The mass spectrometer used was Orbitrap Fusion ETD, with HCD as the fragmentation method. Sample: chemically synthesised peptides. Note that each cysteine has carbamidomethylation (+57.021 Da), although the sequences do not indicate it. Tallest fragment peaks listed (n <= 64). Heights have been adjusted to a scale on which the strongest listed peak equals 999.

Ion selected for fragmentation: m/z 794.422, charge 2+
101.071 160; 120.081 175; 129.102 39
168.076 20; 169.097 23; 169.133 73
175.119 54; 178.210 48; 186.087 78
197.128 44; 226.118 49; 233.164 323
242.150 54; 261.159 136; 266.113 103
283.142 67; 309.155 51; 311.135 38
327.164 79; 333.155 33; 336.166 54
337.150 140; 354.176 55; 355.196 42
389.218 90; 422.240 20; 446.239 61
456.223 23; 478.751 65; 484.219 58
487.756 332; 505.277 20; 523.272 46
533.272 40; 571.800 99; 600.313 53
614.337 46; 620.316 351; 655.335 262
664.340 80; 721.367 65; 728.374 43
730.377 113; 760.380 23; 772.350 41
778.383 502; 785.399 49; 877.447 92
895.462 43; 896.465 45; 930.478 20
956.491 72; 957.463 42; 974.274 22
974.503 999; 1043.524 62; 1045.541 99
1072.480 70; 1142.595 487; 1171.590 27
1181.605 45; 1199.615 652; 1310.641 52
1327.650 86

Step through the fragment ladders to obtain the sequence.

The precursor at m/z 794.422, charge 2+, has a neutral mass of 1586.829 Da.

The y ladder begins at 19.018 (water plus a proton) and is read from the C-terminus:
y1 175.119: +156.101 = R
y ion 620.316: +445.197 = an open gap
y ion 721.367: +101.051 = T
y ion 778.383: +57.016 = G
y ion 877.447: +99.064 = V
y ion 974.503: +97.056 = P
y ion 1045.541: +71.038 = A
y ion 1142.595: +97.054 = P
y ion 1199.615: +57.020 = G
Gap between the last y ion and the whole peptide (MH+): 388.22 = an open gap

b series, N-terminal end first, starting from the mass of a proton (1.007):
b2 261.159: +260.152 = a gap consistent with F + L/I
b3 389.218: +128.059 = Q
b4 446.239: +57.021 = G

So far the sequence reads [gap 260.152]QGPAPVGT[gap 445.197]R, with masses in place of the unread parts.

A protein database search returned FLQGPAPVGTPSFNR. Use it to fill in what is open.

- FL: calculated 260.152, observed 260.152
- PSFN: calculated 445.196, observed 445.197
Whole peptide: calculated 1586.821 Da, measured 1586.829.

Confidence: probable
Peak identities: y1 (175.119); y5 (620.316); y6 (721.367); y7 (778.383); y8 (877.447); y9 (974.503); y9²⁺ (487.756); y10 (1045.541); y11 (1142.595); y11²⁺ (571.800); y12 (1199.615); y12²⁺ (600.313); y13²⁺ (664.340); b2 (261.159); b3 (389.218); b4 (446.239); y9-H2O (956.491); y9-H2O²⁺ (478.751); y12-H2O (1181.605); y13-NH3 (1310.641); y13-H2O²⁺ (655.335); a2 (233.164); internal PA (169.097); internal PV-CO (169.133); internal QG (186.087); internal PV (197.128); internal GPA (226.118); internal LQ (242.150); internal QGP (283.142); internal QGPA (354.176); internal PVGT (355.196); internal PAPVG (422.240); imm. Q (101.071); imm. F (120.081)